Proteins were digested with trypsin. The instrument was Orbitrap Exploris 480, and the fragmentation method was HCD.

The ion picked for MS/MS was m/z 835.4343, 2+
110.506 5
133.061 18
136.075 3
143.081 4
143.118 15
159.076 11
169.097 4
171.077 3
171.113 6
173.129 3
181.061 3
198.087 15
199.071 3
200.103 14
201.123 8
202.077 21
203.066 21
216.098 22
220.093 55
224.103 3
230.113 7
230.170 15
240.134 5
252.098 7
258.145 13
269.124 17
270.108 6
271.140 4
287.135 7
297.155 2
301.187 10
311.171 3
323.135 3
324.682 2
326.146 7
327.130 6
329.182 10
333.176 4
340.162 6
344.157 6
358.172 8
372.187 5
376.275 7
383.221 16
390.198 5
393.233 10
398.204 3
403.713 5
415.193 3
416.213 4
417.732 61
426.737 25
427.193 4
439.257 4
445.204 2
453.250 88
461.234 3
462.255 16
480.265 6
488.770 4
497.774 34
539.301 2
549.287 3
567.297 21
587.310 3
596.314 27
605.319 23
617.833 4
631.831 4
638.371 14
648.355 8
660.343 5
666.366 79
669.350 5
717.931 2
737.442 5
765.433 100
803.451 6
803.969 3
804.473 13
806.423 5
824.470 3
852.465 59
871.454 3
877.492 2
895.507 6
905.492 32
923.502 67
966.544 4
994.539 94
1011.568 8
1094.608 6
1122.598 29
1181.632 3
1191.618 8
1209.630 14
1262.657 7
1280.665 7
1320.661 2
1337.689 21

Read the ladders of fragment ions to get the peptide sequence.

Converting the precursor at m/z 835.4343 (2+) to neutral mass gives 1668.854 Da.

The y-ion series, read from the C-terminus, with a start of 19.018 (water plus a proton):
y1 133.061: +114.043 = N
y2 220.093: +87.032 = S
y3 333.176: +113.083 = L/I
y4 390.198: +57.022 = G
y5 461.234: +71.036 = A
MH+ minus the last y ion: 1208.63 = a gap that this step does not resolve

b series | from N-terminus | start H+ (1.007):
b1 393.233: +392.226 = Y with the terminal +229.16
b2 480.265: +87.032 = S
b3 567.297: +87.032 = S
b4 666.366: +99.069 = V
b5 765.433: +99.067 = V
b6 852.465: +87.032 = S
b7 923.502: +71.037 = A
b8 994.539: +71.037 = A
b9 1122.598: +128.059 = Q
b10 1209.630: +87.032 = S
b11 1280.665: +71.035 = A
b12 1337.689: +57.024 = G
What is left from the last b ion to MH+ less water: 314.16 = a gap that this step does not resolve

Match: [+229.1629]-YSSVVSAAQSAGISN, calculated mass 1668.852 Da. Caveat: nothing in these steps tells L from I.

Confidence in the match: high, 99%
Assignments: [(133.061, "y1"), (220.093, "y2"), (333.176, "y3"), (390.198, "y4"), (461.234, "y5"), (393.233, "b1"), (480.265, "b2"), (567.297, "b3"), (666.366, "b4"), (765.433, "b5"), (852.465, "b6"), (923.502, "b7"), (994.539, "b8"), (1122.598, "b9"), (1209.630, "b10"), (1280.665, "b11"), (1337.689, "b12"), (203.066, "y2-NH3"), (372.187, "y4-H2O"), (462.255, "b2-H2O"), (549.287, "b3-H2O"), (648.355, "b4-H2O"), (905.492, "b7-H2O"), (1191.618, "b10-H2O"), (1262.657, "b11-H2O"), (1320.661, "b12-NH3"), (539.301, "a3"), (638.371, "a4"), (737.442, "a5"), (824.470, "a6"), (895.507, "a7"), (966.544, "a8"), (1094.608, "a9"), (1181.632, "a10"), (143.081, "internal AA"), (143.118, "internal GI-CO"), (159.076, "internal SA"), (171.113, "internal GI"), (173.129, "internal IS-CO"), (198.087, "internal QS-H2O"), (200.103, "internal AQ"), (201.123, "internal IS"), (216.098, "internal QS"), (230.113, "internal SAA"), (240.134, "internal VSA-H2O"), (258.145, "internal VSA"), (269.124, "internal AQS-H2O"), (271.140, "internal AAQ"), (287.135, "internal AQS"), (329.182, "internal VSAA"), (344.157, "internal QSAG"), (358.172, "internal SAAQ"), (136.075, "immonium Y"), (230.170, "tag ion")]